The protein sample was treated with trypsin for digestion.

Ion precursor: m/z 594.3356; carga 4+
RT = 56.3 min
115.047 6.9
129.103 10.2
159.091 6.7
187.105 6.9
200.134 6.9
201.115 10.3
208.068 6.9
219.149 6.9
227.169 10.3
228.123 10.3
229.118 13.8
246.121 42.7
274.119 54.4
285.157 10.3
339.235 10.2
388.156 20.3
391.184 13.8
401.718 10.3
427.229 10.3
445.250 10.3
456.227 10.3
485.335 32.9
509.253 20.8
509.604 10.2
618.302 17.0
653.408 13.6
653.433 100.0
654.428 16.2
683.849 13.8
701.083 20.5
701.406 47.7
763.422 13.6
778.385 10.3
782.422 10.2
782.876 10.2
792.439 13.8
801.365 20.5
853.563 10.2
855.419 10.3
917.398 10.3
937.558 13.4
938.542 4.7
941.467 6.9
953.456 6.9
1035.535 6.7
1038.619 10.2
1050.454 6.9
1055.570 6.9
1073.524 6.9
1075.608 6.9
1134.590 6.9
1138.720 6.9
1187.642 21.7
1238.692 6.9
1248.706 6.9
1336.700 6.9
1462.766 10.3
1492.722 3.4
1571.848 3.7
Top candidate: SWNIQALVHSTVGQSLPAPLKK, probability 0.90
Elemental formula: C108H176N30O30
Calculated monoisotopic mass: 2373.3169 Da
Intensity explained: 42%
Bonds covered: 7 of 21
Measured neutral mass: 2373.313 Da
Residues the ladder does not order: S1-W2, Q5-V12, G13-Q14, S15-L16, P17-A18, P19-K22
Matched peaks: 129.103 -> y1-H2O; 159.091 -> immonium W; 246.121 -> a2; 274.119 -> b2; 285.157 -> int. VGQ; 388.156 -> b3; 427.229 -> int. NIQA; 485.335 -> y4; 653.433 -> y6; 701.083 -> y20+++; 853.563 -> y8; 937.558 -> y18++; 1038.619 -> y10; 1336.700 -> b12